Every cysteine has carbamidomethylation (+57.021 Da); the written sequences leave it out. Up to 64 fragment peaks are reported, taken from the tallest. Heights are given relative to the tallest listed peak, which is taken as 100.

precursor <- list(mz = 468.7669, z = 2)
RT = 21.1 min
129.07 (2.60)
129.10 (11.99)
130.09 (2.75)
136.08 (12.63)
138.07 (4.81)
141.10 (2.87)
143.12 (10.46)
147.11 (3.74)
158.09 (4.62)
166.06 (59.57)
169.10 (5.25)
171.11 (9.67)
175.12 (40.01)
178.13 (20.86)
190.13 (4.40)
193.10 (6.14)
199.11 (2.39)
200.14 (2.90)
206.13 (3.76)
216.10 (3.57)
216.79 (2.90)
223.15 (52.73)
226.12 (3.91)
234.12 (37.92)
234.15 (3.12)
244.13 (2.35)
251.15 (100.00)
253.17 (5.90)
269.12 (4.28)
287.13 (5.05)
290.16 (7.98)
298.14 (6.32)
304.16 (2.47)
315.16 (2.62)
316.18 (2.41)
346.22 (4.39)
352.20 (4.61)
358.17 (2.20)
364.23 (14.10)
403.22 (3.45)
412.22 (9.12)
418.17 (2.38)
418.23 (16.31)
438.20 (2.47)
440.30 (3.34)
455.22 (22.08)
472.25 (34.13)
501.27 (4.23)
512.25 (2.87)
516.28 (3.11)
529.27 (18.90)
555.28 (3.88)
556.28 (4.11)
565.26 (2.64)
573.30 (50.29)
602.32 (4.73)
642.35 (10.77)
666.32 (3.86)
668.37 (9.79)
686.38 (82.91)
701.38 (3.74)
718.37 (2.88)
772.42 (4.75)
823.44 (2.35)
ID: IHLTPAER, 99%
Modified residues: none
Chemical formula: C41H69N13O12
Monoisotopic mass: 935.5189 Da
Explained intensity: 60%
From protein: Phosphate transporter (pitA, B4F021)
Protein positions: 190-197
Labelled peaks:
175.12  y1
304.16  y2
472.25  y4
573.30  y5
686.38  y6
823.44  y7
412.22  y7++
251.15  b2
364.23  b3
158.09  y1-NH3
287.13  y2-NH3
358.17  y3-NH3
455.22  y4-NH3
555.28  y5-H2O
668.37  y6-H2O
403.22  y7-H2O++
346.22  b3-H2O
223.15  a2
141.10  internal-PA-CO
169.10  internal-PA
171.11  internal-TP-CO
199.11  internal-TP
298.14  internal-PAE
352.20  internal-HLT

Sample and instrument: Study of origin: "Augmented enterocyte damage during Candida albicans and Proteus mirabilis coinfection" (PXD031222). Species in the dataset: Candida albicans and Proteus mirabilis HI4320. Digestion protease: trypsin. Measured on Q Exactive HF.